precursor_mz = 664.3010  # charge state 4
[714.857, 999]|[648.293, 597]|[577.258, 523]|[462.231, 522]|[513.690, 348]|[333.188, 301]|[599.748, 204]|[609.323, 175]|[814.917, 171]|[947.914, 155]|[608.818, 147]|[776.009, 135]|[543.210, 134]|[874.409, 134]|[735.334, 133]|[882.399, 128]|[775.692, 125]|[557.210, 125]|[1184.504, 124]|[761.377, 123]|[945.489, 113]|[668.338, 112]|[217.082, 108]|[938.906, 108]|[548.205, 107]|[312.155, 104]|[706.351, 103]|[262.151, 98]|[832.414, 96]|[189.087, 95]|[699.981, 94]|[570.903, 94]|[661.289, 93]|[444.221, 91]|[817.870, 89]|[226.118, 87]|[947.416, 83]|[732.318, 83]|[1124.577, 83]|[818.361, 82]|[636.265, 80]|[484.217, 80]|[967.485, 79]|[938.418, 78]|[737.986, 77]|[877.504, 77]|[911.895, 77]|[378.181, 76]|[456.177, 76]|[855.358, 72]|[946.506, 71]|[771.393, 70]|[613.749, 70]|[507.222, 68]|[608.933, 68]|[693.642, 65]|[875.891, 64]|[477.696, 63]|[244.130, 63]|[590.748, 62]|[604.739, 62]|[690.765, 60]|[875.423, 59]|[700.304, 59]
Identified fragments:
262.151 y2
333.188 y3
462.231 y4
577.258 y5
648.293 y6
761.377 y7
832.414 y8
945.489 y9
608.818 y11++
714.857 y13++
771.393 y14++
814.917 y15++
737.986 y19+++
217.082 b2
855.358 b14++
911.895 b15++
947.416 b16++
444.221 y4-H2O
706.351 y13-NH3++
312.155 b3-H2O
938.418 b16-H2O++
938.906 b16-NH3++
189.087 a2
484.217 int(PDRD)
668.338 int(PDRDLA)
609.323 y11++ isotope
947.914 b16++ isotope
First choice: DTILDWEDSLPDRDLALADEASR plus a calcium ion in place of two protons (+37.947 Da), site not determined [0.90]
Species: Homo sapiens

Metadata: The analysed material came from Homo sapiens. Sample details: strain: HEK293T; material: cells; treatment: paclitaxel (mitotic arrest); time: mitosis; medium: DMEM with 10% fetal bovine serum; extract: anti-FLAG immunoprecipitation, in-gel digest. Peptides were generated by digestion with trypsin. Recorded with HCD fragmentation (instrument: Q Exactive HF).